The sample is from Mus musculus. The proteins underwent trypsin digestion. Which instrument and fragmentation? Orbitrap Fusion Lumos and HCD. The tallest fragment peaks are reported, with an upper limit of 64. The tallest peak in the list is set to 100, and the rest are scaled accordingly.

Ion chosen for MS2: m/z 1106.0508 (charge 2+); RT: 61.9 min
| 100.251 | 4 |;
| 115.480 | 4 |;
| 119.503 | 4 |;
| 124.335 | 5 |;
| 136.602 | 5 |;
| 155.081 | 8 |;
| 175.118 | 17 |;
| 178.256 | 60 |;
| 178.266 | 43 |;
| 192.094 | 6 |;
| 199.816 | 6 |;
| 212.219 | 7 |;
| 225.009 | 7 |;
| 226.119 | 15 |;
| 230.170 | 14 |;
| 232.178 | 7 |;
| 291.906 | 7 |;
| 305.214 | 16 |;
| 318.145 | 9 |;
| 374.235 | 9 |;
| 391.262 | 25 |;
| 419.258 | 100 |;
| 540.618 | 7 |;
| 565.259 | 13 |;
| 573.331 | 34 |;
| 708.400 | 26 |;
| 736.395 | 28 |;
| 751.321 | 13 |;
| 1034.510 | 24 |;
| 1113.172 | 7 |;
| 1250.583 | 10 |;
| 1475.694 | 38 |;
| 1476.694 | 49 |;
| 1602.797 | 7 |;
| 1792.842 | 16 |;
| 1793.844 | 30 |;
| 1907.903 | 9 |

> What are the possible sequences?
* [TMTpro]-NPGYPQSEGLLGEC[Carbamidomethyl]MVR (99%)

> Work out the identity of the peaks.
155.08 internal PG, 175.12 y1, 226.12 internal PQ, 305.21 whole tag, 318.15 internal PGY, 391.26 a1, 419.26 b1, 565.26 y4, 573.33 b3, 708.40 a4, 736.40 b4, 751.32 y6, 1034.51 y9, 1250.58 y11, 1475.69 y13, 1476.69 y13 13C, 1792.84 y16, 1793.84 y16 13C